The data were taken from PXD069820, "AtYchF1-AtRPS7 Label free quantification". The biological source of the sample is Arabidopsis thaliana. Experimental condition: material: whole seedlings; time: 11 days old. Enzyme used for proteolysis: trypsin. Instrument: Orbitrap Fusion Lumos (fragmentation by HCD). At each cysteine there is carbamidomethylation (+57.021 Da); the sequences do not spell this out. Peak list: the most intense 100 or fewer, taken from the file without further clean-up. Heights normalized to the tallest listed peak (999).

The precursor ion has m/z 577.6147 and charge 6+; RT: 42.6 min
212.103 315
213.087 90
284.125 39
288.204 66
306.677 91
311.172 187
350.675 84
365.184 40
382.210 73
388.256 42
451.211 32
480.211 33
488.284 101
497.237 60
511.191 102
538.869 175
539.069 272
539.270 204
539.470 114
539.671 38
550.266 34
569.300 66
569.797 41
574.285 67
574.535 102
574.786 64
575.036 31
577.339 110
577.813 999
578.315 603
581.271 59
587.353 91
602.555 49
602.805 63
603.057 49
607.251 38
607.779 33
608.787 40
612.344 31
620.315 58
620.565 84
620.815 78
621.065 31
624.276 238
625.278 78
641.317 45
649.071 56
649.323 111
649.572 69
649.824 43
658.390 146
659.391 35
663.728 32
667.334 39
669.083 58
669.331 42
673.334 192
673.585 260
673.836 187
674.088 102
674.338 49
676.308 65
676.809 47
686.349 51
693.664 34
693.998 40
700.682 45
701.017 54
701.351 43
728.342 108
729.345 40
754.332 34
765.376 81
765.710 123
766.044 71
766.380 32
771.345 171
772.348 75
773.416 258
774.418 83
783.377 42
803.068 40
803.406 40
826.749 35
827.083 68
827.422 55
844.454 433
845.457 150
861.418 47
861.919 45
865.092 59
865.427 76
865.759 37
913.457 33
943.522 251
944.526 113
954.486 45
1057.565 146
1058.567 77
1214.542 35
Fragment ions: {"624.276": "b5", "771.345": "b6", "765.710": "y21^3 isotope", "511.191": "b4", "306.677": "y6^2", "765.376": "y21^3", "625.278": "b5 isotope", "865.427": "y24^3 isotope", "772.348": "b6 isotope", "766.044": "y21^3 2nd isotope", "827.083": "y23^3 isotope", "676.308": "y12^2", "865.092": "y24^3", "827.422": "y23^3 2nd isotope", "701.017": "y19^3 isotope", "676.809": "y12^2 isotope", "861.418": "y16^2", "861.919": "y16^2 isotope", "700.682": "y19^3", "701.351": "y19^3 2nd isotope", "783.377": "y14^2", "388.256": "y4", "803.068": "y22^3", "803.406": "y22^3 isotope", "284.125": "int PDA", "607.251": "b5-NH3", "865.759": "y24^3 2nd isotope", "1214.542": "y11", "826.749": "y23^3", "550.266": "y10^2", "913.457": "y8", "607.779": "y11^2", "451.211": "y12^3", "766.380": "y21^3 3rd isotope", "612.344": "y6"}
Top candidate: [+43.0058]-SENHLFPDAIGHHIQGVTIHDGEWDSHGAIK, medium